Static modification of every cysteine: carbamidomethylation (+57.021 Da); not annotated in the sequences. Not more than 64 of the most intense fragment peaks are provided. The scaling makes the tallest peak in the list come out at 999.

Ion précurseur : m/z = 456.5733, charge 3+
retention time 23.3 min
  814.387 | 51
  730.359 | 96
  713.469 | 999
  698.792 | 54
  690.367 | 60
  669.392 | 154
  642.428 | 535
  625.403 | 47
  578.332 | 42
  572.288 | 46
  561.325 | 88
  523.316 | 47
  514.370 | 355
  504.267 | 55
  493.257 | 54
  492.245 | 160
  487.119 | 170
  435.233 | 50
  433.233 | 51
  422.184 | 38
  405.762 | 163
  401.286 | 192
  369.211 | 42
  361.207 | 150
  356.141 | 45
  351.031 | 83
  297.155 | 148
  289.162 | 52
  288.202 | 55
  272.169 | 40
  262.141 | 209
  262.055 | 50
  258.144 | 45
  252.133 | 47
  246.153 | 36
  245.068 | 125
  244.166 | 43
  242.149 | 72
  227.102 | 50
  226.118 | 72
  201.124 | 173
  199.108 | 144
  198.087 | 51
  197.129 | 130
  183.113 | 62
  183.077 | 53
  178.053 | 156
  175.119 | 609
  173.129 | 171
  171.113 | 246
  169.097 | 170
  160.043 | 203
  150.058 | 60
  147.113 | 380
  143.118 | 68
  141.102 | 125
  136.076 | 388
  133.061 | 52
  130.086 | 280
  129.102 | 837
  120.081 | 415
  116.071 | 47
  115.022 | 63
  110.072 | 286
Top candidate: KFTDVSETVVDK (99%)
Modifications: none
Calculated mass: 1366.6980 Da
Intensity explained: 26%
Bonds covered: 6 of 11
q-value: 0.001
Measured neutral mass: 1366.698 Da
Annotation: imm(F) (120.081); y1-H2O (129.102); y1-NH3 (130.086); y1 (147.113); y2 (262.141); y3 (361.207); b4 (492.245); y5 (561.325); y6 (690.367)

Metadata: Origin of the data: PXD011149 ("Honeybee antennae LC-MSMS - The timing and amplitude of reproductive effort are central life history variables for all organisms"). Derived from Apis mellifera. Nurse bee antennae homogenized in liquid nitrogen, urea/thiourea/CHAPS lysis, trypsin digestion, high pH reversed-phase fractionation into 7 fractions; nano-LC-MS/MS on Q Exactive HF with EASY-nLC 1200; label-free quantification in PEAKS. The peptides result from digestion with trypsin.